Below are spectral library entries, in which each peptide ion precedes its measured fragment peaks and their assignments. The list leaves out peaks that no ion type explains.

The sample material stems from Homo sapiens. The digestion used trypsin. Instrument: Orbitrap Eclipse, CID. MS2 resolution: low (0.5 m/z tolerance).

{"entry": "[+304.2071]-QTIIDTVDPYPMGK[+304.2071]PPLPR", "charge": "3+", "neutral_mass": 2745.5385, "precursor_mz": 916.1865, "msms": [[1557.1, 31, "y11"], [1460.0, 28, "y10"], [1451.1, 63, "b10"], [1298.0, 131, "y9 M+1"], [1297.0, 224, "y9"], [1191.9, 164, "b8 M+1"], [1190.8, 524, "b8"], [1085.0, 71, "b14^2+"], [936.5, 30, "y14^2+"], [875.6, 108, "b5"], [779.4, 999, "y11^2+"], [760.5, 57, "b4"], [649.1, 254, "y9^2+"], [647.6, 44, "b3"], [579.5, 106, "y5"]]}
Match probability: 0.99